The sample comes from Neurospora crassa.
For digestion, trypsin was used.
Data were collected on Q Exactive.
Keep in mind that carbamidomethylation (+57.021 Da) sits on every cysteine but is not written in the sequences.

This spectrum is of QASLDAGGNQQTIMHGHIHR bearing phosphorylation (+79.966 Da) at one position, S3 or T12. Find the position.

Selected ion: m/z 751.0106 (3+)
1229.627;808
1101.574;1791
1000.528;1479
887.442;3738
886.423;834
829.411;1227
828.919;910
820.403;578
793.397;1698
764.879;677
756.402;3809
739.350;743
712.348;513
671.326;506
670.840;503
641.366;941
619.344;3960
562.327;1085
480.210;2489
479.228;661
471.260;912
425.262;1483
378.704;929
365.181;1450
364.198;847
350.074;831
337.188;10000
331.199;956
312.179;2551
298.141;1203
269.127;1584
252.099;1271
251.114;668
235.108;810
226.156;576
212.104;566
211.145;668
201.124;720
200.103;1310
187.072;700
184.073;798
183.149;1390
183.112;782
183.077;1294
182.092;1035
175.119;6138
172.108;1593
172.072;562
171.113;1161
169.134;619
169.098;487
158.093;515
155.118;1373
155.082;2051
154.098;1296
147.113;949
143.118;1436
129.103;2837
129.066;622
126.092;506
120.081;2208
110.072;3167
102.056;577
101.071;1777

A fit to y14²⁺ at 793.397, y15²⁺ at 828.919 and y9 at 1101.574 is obtained with S3 and not with T12. With the modification at S3, the peptide reads QAS[Phospho]LDAGGNQQTIMHGHIHR.

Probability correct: 0.99
Interpreted peaks:
- a1, 101.071
- Imm-H, 110.072
- AG internal, 129.066
- y1-NH3, 158.093
- GN internal, 172.072
- a2, 172.108
- y1, 175.119
- b2-H2O, 182.092
- b2-NH3, 183.077
- DA internal, 187.072
- b2, 200.103
- b3-H3PO4, 269.127
- y2, 312.179
- b3-NH3, 350.074
- y6²⁺, 378.704
- y3, 425.262
- QQTI internal, 471.260
- y4, 562.327
- y5, 619.344
- y11-NH3²⁺, 670.840
- y6, 756.402
- y13²⁺, 764.879
- y14²⁺, 793.397
- y15-NH3²⁺, 820.403
- y15²⁺, 828.919
- y16²⁺, 886.423
- y7, 887.442
- y8, 1000.528
- y9, 1101.574
- y10, 1229.627